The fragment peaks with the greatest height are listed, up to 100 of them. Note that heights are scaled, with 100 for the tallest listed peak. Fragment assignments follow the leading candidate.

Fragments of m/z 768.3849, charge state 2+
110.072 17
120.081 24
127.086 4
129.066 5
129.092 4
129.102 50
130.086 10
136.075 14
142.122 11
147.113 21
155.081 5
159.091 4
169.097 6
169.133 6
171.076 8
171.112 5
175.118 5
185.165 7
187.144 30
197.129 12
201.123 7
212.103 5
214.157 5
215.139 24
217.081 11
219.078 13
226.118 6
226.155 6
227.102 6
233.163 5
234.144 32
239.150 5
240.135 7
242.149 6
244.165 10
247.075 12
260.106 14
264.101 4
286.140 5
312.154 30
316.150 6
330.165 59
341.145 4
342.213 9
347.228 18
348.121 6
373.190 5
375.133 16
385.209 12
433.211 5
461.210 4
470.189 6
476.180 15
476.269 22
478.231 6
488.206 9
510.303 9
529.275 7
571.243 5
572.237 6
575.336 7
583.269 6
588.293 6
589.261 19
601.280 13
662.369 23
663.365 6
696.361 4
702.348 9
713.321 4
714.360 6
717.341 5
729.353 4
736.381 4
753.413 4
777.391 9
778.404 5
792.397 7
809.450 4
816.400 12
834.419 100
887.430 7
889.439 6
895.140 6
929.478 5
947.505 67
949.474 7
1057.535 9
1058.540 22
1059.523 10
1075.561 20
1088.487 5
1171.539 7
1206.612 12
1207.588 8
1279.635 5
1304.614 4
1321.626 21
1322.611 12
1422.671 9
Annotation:
147.113 → y1
234.144 → y2
347.228 → y3
476.269 → y4
575.336 → y5
662.369 → y6
777.391 → y7
834.419 → y8
947.505 → y9
1075.561 → y10
1206.612 → y11
1321.626 → y12
1422.671 → y13
215.139 → b2
330.165 → b3
461.210 → b4
589.261 → b5
702.348 → b6
129.102 → y1-H2O
130.086 → y1-NH3
816.400 → y8-H2O
1058.540 → y10-NH3
529.275 → y10-H2O++
1304.614 → y12-NH3
197.129 → b2-H2O
312.154 → b3-H2O
572.237 → b5-NH3
1171.539 → b11-H2O
187.144 → a2
433.211 → a4
171.112 → internal-LG
201.123 → internal-IS
217.081 → internal-TD
219.078 → internal-DM-CO
242.149 → internal-QL
247.075 → internal-DM
260.106 → internal-MQ
286.140 → internal-LGD
316.150 → internal-SVE
348.121 → internal-TDM
373.190 → internal-MQL
375.133 → internal-DMQ
476.180 → internal-TDMQ
Possible peptides:
  ITDMQLGDSVEISK | 99%
Modifications: none; Formula: C64H110N16O25S; Calculated monoisotopic mass: 1534.7549 Da; Precursor error: +0.2 ppm; Explained intensity: 67%; Bond coverage: 13 of 13; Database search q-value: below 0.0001; Protein match: Transcriptional repressor NF-X1 (Nfx1, B1AY10); Residues: 914-927; Order not fixed by the main ion series: none

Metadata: The sample is from Mus musculus. Protein digestion was performed with trypsin. The spectra come from Q Exactive HF-X, and fragmentation was by HCD.